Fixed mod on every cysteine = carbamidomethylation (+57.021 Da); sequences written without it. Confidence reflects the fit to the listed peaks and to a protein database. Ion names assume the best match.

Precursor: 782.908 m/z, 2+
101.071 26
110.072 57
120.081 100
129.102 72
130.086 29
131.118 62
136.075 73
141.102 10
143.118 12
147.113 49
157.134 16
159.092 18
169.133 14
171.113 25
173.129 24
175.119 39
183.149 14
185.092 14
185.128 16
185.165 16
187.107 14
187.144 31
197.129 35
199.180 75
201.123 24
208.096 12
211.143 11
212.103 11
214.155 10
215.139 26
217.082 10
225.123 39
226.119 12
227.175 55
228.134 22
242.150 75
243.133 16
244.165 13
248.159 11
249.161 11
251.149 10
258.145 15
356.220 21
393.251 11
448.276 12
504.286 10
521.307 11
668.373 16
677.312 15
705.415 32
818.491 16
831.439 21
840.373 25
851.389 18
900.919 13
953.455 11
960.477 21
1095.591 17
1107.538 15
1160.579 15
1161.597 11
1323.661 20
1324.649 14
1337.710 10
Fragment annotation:
120.081 imm. F
242.150 b2
136.075 imm. Y
129.102 y1-H2O
147.113 y1
225.123 b2-NH3
130.086 y1-NH3
101.071 imm. Q
831.439 y6
960.477 y7
1323.661 y10
668.373 y5
393.251 y3
521.307 y4
504.286 y4-NH3
214.155 a2
Putative peptide: LQYSLEYFQFVK
Match probability: 99%
PTMs: none
Calculated mass: 1563.7973 Da
Intensity explained: 37%
Bonds covered: 7 of 11
Protein: Ubiquitin carboxyl-terminal hydrolase 9Y (USP9Y, O00507)
Location: 2004-2015
Species: Homo sapiens
Precursor neutral mass: 1563.801 Da
Residues whose order the peaks leave open: L1-Q2, Y3-L5, F10-V11

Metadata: Organism of origin: Homo sapiens. Sample conditions: strain: VCaP; material: prostate cancer cell line. Protease: trypsin. Fragmentation: HCD; instrument: Q Exactive Plus.